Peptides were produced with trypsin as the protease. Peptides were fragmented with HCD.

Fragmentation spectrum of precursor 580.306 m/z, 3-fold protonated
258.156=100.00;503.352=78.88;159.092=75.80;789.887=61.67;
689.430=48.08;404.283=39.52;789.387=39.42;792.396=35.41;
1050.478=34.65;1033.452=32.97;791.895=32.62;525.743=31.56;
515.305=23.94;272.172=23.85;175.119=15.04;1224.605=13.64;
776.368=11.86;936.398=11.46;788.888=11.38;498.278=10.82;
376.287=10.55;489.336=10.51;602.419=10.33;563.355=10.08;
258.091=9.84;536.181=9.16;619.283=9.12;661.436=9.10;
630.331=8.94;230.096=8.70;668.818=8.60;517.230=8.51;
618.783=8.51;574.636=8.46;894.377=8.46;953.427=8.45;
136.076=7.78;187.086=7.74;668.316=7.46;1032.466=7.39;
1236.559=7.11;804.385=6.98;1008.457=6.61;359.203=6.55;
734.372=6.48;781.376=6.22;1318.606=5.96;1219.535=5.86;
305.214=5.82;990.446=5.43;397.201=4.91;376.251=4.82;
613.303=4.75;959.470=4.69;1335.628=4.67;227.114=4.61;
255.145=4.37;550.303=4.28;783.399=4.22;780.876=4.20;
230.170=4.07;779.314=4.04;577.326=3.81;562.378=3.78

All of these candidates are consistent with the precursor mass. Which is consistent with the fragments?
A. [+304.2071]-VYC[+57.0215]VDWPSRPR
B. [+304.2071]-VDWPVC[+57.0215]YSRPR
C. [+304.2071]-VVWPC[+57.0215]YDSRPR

Result: C, [+304.2071]-VVWPC[+57.0215]YDSRPR.

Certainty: confident
Labelled peaks:
  175.119 y1
  272.172 y2
  515.305 y4
  258.156 y4++
  630.331 y5
  397.201 y6++
  953.427 y7
  1050.478 y8
  525.743 y8++
  1236.559 y9
  618.783 y9++
  1335.628 y10
  668.316 y10++
  404.283 b1
  503.352 b2
  689.430 b3
  1224.605 b7
  734.372 b9++
  255.145 y2-NH3
  498.278 y4-NH3
  613.303 y5-NH3
  776.368 y6-NH3
  936.398 y7-NH3
  1032.466 y8-H2O
  1033.452 y8-NH3
  517.230 y8-NH3++
  1219.535 y9-NH3
  1318.606 y10-NH3
  376.287 a1
  661.436 a3
  230.096 PC[+57.0215]-CO internal
  258.091 PC[+57.0215] internal
  536.181 PC[+57.0215]YD internal
  779.314 PC[+57.0215]YDSR internal
  136.076 immonium Y
  159.092 immonium W
  305.214 tag ion
  619.283 y9++ M+1
  668.818 y10++ M+1